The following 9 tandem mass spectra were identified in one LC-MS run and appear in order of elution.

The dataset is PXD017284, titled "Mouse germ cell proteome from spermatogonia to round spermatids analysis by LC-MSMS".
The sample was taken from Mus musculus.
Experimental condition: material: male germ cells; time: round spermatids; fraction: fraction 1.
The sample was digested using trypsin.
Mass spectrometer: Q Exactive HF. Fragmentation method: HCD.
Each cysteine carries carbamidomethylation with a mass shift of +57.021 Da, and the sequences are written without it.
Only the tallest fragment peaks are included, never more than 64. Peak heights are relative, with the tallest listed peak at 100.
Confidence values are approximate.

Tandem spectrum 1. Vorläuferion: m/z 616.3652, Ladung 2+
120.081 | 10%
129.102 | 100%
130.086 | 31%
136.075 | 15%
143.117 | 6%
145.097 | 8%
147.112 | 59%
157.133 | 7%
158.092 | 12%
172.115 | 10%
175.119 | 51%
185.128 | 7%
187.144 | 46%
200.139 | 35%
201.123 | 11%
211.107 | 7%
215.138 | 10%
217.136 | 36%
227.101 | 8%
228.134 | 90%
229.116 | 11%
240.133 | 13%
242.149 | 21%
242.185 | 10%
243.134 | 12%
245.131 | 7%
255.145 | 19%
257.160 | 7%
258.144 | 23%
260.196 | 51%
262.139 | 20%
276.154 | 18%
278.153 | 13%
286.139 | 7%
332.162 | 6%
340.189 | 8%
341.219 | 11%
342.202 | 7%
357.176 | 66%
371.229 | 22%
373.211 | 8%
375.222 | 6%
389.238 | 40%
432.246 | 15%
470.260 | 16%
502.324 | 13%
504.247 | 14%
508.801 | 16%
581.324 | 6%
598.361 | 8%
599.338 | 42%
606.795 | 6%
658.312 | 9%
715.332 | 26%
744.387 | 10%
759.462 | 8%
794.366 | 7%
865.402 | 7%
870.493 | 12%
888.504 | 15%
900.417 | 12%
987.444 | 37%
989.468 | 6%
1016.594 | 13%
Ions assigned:
* 147.112 = y_1 +K
* 260.196 = y_2 +L
* 502.324 = y_4 +EL
* 759.462 = y_6 +KE
* 888.504 = y_7 +E
* 1016.594 = y_8 +K
* 508.801 = y_8 2+
* 215.138 = b_2 +TL
* 129.102 = y_1-H2O
* 130.086 = y_1-NH3
* 242.185 = y_2-H2O
* 371.229 = y_6-H2O 2+
* 870.493 = y_7-H2O
* 187.144 = a_2
Proposed sequence: TLKEKEELLK isolated at M+1 [98%]
Mods: none | Elemental formula: C55H99N13O18 | Protein's organism: Mus musculus

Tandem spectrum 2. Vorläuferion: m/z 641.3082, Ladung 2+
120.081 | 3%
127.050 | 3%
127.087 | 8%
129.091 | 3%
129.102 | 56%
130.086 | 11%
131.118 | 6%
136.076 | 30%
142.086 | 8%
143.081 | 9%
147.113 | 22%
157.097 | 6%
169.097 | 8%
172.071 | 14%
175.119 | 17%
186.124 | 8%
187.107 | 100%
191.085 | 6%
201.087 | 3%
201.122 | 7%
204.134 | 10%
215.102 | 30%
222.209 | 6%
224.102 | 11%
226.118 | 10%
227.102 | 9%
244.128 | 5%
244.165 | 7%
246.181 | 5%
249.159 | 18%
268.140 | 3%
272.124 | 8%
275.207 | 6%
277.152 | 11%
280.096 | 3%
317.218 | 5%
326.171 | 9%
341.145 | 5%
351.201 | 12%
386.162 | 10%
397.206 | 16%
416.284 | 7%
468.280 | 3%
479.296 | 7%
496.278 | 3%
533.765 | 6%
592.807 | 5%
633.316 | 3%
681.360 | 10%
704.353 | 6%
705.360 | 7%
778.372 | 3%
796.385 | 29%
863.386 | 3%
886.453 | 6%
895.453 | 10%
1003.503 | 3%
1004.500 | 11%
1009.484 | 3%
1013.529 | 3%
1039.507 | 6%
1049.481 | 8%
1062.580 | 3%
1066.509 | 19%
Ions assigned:
* 147.113 = y_1 +K
* 204.134 = y_2 +G
* 351.201 = y_3 +F
* 479.296 = y_4 +K
* 681.360 = y_6 +SD
* 796.385 = y_7 +D
* 895.453 = y_8 +V
* 1009.484 = y_9 +N
* 1066.509 = y_10 +G
* 533.765 = y_10 2+
* 215.102 = b_2 +DV
* 272.124 = b_3 +G
* 386.162 = b_4 +N
* 129.102 = y_1-H2O
* 130.086 = y_1-NH3
* 186.124 = y_2-H2O
* 778.372 = y_7-H2O
* 1049.481 = y_10-NH3
* 187.107 = a_2
* 244.128 = a_3
* 157.097 = int. VG
* 172.071 = int. GN
* 120.081 = imm F
Proposed sequence: DVGNVDSDKFGK isolated at M+1 [99%]
Mods: none | Elemental formula: C54H85N15O21 | Protein's organism: Mus musculus

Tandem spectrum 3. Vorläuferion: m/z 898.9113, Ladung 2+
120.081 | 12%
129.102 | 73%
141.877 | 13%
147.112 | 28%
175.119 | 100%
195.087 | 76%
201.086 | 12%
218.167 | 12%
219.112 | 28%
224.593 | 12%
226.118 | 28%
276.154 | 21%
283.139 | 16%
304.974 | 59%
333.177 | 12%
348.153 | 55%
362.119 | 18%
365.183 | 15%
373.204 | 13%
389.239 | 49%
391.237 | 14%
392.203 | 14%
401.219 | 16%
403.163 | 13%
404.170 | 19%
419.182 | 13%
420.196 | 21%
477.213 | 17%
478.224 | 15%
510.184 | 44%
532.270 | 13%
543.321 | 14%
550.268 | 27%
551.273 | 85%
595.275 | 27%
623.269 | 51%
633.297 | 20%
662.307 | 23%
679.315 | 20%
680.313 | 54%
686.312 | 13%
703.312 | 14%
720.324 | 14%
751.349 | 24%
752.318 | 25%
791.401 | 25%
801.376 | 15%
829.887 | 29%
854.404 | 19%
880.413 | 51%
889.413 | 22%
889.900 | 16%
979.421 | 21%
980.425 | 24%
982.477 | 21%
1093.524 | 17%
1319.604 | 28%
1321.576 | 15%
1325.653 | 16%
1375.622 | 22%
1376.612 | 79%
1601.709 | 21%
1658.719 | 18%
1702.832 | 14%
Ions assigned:
* 175.119 = y_1 +R
* 633.297 = y_5
* 979.421 = y_8 +SCV
* 1375.622 = y_12
* 195.087 = b_2 +HG
* 420.196 = b_4 +PQ
* 477.213 = b_5 +G
* 703.312 = b_7 +PE
* 679.315 = y_12-H2O 2+
* 680.313 = b_13-H2O 2+
* 392.203 = a_4
* 283.139 = int. GPQ
* 686.312 = int. PELSCV
* 980.425 = y_8 iso1
Proposed sequence: HGPQGPELSCVSQNER isolated at M+2 [85%]; other [15%]
Mods: only the fixed ones | Elemental formula: C72H115N25O27S | Protein's organism: Mus musculus

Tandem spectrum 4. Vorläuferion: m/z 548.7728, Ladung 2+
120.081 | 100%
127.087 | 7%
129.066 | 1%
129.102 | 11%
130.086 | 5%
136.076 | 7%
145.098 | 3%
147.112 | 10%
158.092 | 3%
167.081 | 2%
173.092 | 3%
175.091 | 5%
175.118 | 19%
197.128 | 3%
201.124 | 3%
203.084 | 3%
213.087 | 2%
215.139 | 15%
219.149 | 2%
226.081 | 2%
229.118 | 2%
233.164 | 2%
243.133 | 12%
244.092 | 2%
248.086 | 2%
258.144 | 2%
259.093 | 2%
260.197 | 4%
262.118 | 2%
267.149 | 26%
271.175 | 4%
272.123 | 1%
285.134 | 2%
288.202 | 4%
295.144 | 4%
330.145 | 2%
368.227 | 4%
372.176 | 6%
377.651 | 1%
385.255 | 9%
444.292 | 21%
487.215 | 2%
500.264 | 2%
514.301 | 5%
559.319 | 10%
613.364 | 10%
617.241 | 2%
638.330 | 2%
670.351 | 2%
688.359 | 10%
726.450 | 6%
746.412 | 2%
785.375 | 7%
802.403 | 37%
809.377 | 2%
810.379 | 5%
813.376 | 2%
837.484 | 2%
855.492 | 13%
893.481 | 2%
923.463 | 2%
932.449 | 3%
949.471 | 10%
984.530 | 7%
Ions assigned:
* 175.118 = y_1 +R
* 288.202 = y_2 +I
* 444.292 = y_4 +GV
* 559.319 = y_5 +D
* 688.359 = y_6 +E
* 802.403 = y_7 +N
* 949.471 = y_8 +F
* 295.144 = b_2 +FF
* 158.092 = y_1-NH3
* 271.175 = y_2-NH3
* 670.351 = y_6-H2O
* 785.375 = y_7-NH3
* 932.449 = y_8-NH3
* 267.149 = a_2
* 226.081 = int. NE-H2O
* 244.092 = int. NE
* 262.118 = int. FN
* 272.123 = int. DGV
* 120.081 = imm F
Proposed sequence: FFNEDGVIR [99%]
Mods: none | Elemental formula: C50H73N13O15 | Protein's organism: Mus musculus

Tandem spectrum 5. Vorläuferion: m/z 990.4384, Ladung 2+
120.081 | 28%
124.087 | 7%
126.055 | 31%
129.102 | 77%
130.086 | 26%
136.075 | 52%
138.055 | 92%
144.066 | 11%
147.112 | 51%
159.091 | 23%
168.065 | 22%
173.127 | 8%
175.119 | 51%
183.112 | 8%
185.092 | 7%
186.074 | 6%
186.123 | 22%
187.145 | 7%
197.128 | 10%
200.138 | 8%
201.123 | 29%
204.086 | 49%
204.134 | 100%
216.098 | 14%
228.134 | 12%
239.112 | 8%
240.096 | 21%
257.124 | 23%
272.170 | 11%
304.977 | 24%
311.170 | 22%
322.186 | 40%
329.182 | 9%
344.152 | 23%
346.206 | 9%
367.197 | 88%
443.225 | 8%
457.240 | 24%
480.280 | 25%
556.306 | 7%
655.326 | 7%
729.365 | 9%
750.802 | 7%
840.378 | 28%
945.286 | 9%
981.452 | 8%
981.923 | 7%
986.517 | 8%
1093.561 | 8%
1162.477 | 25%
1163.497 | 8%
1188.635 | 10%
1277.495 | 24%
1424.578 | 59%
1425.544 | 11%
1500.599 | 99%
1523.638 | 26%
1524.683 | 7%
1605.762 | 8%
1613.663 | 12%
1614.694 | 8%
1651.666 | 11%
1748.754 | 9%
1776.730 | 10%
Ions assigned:
* 147.112 = y_1 +K
* 204.134 = y_2 +G
* 367.197 = y_3 +Y
* 480.280 = y_4 +I
* 1277.495 = y_11
* 1424.578 = y_12 +F
* 1523.638 = y_13 +V
* 201.123 = b_2 +IS
* 329.182 = b_3 +Q
* 457.240 = b_4 +Q
* 556.306 = b_5 +V
* 840.378 = b_7 +FD[Cation:Na]
* 1500.599 = b_13
* 1613.663 = b_14 +I
* 1776.730 = b_15 +Y
* 129.102 = y_1-H2O
* 130.086 = y_1-NH3
* 186.123 = y_2-H2O
* 183.112 = b_2-H2O
* 311.170 = b_3-H2O
* 173.127 = a_2
* 1748.754 = a_15
* 981.923 = precursor-NH3 2+
* 200.138 = int. QV-CO
* 216.098 = int. SQ
* 228.134 = int. QV
* 257.124 = int. QQ
* 344.152 = int. SQQ
* 443.225 = int. SQQV
* 120.081 = imm F
* 136.075 = imm Y
Proposed sequence: ISQQVFDGNNMEDIYGK, carrying a sodium ion in place of a proton (+21.982 Da) at an undetermined site [90%]
Protein's organism: Mus musculus

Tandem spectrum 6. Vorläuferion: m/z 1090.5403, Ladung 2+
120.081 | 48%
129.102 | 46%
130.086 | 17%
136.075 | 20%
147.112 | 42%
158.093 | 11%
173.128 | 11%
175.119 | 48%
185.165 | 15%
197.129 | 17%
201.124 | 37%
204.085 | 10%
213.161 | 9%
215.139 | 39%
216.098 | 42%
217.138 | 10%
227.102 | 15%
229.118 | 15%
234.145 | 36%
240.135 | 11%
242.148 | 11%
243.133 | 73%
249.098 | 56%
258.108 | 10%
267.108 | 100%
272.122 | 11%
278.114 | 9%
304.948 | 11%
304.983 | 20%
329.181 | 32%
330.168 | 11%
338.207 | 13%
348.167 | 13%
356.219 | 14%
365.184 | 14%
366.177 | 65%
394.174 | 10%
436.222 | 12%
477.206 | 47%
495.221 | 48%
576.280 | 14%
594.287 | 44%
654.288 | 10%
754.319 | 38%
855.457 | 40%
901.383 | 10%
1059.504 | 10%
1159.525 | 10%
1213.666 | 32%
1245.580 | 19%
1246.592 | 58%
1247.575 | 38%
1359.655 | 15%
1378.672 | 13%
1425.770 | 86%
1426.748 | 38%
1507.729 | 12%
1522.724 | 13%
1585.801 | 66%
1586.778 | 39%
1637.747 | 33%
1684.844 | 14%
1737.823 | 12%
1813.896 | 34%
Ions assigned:
* 175.119 = y_1 +R
* 1425.770 = y_13
* 1585.801 = y_14 +C
* 1813.896 = y_16 +EV
* 267.108 = b_2 +EH
* 366.177 = b_3 +V
* 495.221 = b_4 +E
* 594.287 = b_5 +V
* 754.319 = b_6 +C
* 158.093 = y_1-NH3
* 249.098 = b_2-H2O
* 348.167 = b_3-H2O
* 477.206 = b_4-H2O
* 576.280 = b_5-H2O
* 173.128 = int. LS-CO
* 185.165 = int. VI-CO
* 201.124 = int. LS
* 213.161 = int. VI
* 215.139 = int. EL-CO
* 216.098 = int. SQ
* 229.118 = int. VE
* 242.148 = int. IQ
* 243.133 = int. EL
* 258.108 = int. QE
* 329.181 = int. LSQ
* 330.168 = int. ELS
Proposed sequence: EHVEVCPDAGVIIQELSQR isolated at M+1 [90%]
Mods: only the fixed ones | Elemental formula: C92H151N27O32S | Protein's organism: Mus musculus

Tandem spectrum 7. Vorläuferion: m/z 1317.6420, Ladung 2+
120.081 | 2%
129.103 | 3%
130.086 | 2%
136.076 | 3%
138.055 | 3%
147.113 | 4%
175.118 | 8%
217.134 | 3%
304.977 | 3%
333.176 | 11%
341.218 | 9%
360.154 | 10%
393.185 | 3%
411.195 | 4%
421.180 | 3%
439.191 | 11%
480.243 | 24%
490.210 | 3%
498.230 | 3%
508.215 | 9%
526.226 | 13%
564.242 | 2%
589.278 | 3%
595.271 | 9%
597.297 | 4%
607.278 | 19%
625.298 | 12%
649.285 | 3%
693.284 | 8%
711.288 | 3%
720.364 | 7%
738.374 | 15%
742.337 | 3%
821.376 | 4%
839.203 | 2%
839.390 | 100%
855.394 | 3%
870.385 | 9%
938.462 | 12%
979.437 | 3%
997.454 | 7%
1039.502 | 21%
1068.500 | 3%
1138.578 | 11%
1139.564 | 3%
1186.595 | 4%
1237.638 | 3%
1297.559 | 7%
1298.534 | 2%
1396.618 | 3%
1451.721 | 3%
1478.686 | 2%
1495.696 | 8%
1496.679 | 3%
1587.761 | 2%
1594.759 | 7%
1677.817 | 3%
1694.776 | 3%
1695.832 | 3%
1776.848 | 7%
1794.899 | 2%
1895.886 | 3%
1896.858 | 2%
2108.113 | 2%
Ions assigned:
* 147.113 = y_1 +K
* 333.176 = y_3 +GE
* 480.243 = y_4 +F
* 595.271 = y_5 +D
* 742.337 = y_6 +F
* 839.390 = y_7 +P
* 938.462 = y_8 +V
* 1039.502 = y_9 +T
* 1138.578 = y_10 +V
* 1237.638 = y_11 +V
* 1451.721 = y_13 +DV
* 1895.886 = y_18
* 439.191 = b_4
* 526.226 = b_5 +S
* 625.298 = b_6 +V
* 738.374 = b_7 +L
* 997.454 = b_10 +GSD
* 1068.500 = b_11 +A
* 1297.559 = b_13 +ND
* 649.285 = b_13 2+
* 1396.618 = b_14 +V
* 1495.696 = b_15 +V
* 1594.759 = b_16 +V
* 1695.832 = b_17 +T
* 1794.899 = b_18 +V
* 129.103 = y_1-H2O
* 130.086 = y_1-NH3
* 821.376 = y_7-H2O
* 421.180 = b_4-H2O
* 508.215 = b_5-H2O
* 607.278 = b_6-H2O
* 720.364 = b_7-H2O
* 979.437 = b_10-H2O
* 1478.686 = b_15-NH3
* 1677.817 = b_17-H2O
* 1776.848 = b_18-H2O
* 411.195 = a_4
* 498.230 = a_5
* 597.297 = a_6
* 360.154 = int. PFD
* 564.242 = int. PFDFG
* 693.284 = int. PFDFGE
* 120.081 = imm F
Proposed sequence: ETAHSVLGSDANDVVVTVPFDFGEK isolated at M+1 [99%]
Mods: none | Elemental formula: C116H177N29O41 | Protein's organism: Mus musculus

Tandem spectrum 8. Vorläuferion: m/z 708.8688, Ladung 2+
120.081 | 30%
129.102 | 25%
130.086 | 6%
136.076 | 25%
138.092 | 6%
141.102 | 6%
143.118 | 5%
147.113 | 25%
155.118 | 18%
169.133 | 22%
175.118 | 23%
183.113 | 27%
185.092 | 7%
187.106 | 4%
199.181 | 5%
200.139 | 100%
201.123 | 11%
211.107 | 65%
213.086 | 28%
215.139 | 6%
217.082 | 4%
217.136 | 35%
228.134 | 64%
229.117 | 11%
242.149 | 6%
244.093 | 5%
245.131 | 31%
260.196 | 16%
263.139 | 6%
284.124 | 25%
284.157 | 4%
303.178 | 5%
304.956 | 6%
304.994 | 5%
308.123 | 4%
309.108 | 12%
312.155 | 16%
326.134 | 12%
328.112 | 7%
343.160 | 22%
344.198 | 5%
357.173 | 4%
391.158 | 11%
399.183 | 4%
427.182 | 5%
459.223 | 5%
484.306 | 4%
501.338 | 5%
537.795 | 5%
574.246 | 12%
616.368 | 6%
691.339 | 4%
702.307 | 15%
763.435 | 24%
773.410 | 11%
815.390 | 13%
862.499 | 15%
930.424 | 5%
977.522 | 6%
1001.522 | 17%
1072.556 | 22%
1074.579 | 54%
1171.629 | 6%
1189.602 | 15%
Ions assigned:
* 147.113 = y_1 +K
* 260.196 = y_2 +I
* 501.338 = y_4 +QI
* 616.368 = y_5 +N[Deamidated]
* 763.435 = y_6 +F
* 862.499 = y_7 +V
* 977.522 = y_8 +D
* 1074.579 = y_9 +P
* 537.795 = y_9 2+
* 1189.602 = y_10 +D
* 228.134 = b_2 +NL
* 343.160 = b_3 +D
* 129.102 = y_1-H2O
* 130.086 = y_1-NH3
* 484.306 = y_4-NH3
* 211.107 = b_2-NH3
* 326.134 = b_3-NH3
* 200.139 = a_2
* 185.092 = int. DP-CO
* 201.123 = int. LD-CO
* 213.086 = int. DP
* 229.117 = int. LD
* 242.149 = int. QI
* 244.093 = int. N[Deamidated]Q
* 312.155 = int. PDV
* 328.112 = int. DPD
* 357.173 = int. N[Deamidated]QI
* 391.158 = int. FN[Deamidated]Q
* 427.182 = int. DPDV
* 459.223 = int. PDVF
* 574.246 = int. PDVFN[Deamidated]
* 702.307 = int. PDVFN[Deamidated]Q
* 120.081 = imm F
Proposed sequence: NLDPDVFN[Deamidated]QIIK [99%]
Mods: deamidation on N8 | Elemental formula: C64H101N15O21 | Protein's organism: Mus musculus

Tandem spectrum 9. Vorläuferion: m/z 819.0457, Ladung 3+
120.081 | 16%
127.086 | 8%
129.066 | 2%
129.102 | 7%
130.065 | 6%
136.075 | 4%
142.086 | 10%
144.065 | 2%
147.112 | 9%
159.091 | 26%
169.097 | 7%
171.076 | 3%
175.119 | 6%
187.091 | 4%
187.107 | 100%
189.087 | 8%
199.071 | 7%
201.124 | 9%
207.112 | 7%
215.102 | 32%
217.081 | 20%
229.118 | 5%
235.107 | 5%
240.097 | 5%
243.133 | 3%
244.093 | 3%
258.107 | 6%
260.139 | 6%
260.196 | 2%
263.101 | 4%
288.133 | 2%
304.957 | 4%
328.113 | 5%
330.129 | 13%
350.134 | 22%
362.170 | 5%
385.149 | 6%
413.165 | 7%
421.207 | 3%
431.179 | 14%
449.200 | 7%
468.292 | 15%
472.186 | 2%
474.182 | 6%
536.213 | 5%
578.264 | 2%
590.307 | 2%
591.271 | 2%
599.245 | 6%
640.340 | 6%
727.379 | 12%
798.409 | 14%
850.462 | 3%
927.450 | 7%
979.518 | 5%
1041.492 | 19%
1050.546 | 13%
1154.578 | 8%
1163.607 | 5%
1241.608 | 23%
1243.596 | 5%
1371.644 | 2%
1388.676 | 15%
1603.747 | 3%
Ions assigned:
* 147.112 = y_1 +K
* 260.196 = y_2 +L
* 468.292 = y_4 +HA
* 640.340 = y_6 +GD
* 798.409 = y_8 +AS
* 927.450 = y_9 +E
* 1041.492 = y_10 +N
* 1154.578 = y_11 +L
* 1241.608 = y_12 +S
* 1388.676 = y_13 +F
* 215.102 = b_2 +DV
* 330.129 = b_3 +D
* 431.179 = b_4 +T
* 129.102 = y_1-H2O
* 1371.644 = y_13-NH3
* 413.165 = b_4-H2O
* 599.245 = b_5-H2O
* 187.107 = a_2
* 189.087 = int. DT-CO
* 199.071 = int. DT-H2O
* 201.124 = int. SL
* 207.112 = int. SF-CO
* 217.081 = int. DT
* 235.107 = int. SF
* 244.093 = int. NE
* 260.139 = int. TW-CO
* 263.101 = int. FD
* 288.133 = int. TW
* 350.134 = int. SFD
* 362.170 = int. FDV
* 449.200 = int. SFDV
* 536.213 = int. WSFD
* 120.081 = imm F
* 159.091 = imm W
Proposed sequence: DVDTWSFDVFSLNEASGDHALK isolated at M+2 [99%]
Mods: none | Elemental formula: C109H157N27O38 | Protein's organism: Mus musculus